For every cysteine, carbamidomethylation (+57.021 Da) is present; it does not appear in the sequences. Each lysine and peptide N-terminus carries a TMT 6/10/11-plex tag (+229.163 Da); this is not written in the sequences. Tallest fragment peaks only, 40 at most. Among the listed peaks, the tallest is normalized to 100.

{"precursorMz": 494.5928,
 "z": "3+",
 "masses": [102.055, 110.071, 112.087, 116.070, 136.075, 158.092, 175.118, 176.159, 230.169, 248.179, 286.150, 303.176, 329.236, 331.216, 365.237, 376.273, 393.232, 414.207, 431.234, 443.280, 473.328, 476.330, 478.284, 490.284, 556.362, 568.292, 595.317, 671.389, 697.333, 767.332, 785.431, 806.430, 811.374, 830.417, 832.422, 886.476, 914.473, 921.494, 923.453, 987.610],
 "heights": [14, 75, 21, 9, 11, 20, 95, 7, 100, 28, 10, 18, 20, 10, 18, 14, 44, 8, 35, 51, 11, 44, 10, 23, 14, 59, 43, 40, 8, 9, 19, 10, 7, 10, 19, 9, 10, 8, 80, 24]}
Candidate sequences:
1) VNLDNEHQQR (99%)
Modified residues: only the fixed ones
Chemical formula: C58[13C]4H101N20[15N]O21
Calculated monoisotopic mass: 1480.7585 Da
Precursor error: -1.3 ppm
Share of listed intensity explained: 59%
Cleavages seen: 9 of 9
Source protein: Autophagy-related protein 16 domain-containing protein (NEMVEDRAFT_v1g90498, A7RQZ0)
Taxon: Nematostella vectensis
Precursor neutral mass: 1480.757 Da
Order not fixed by the main ion series: none
Assigned peaks:
230.17 whole tag
175.12 y1
110.07 H immonium
568.29 y4
443.28 b2
671.39 b4
431.23 y3
112.09 R-NH3 immonium
158.09 y1-NH3
329.24 b1
785.43 b5
303.18 y2
556.36 b3
102.06 E immonium
914.47 b6
286.15 y2-NH3
886.48 a6
697.33 y5
414.21 y3-NH3
811.37 y6

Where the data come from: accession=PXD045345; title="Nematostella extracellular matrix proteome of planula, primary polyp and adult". Sample origin: Nematostella vectensis. Experimental condition: material: decellularized mesoglea (extracellular matrix). The digestion used trypsin. The instrument in this experiment was Q Exactive.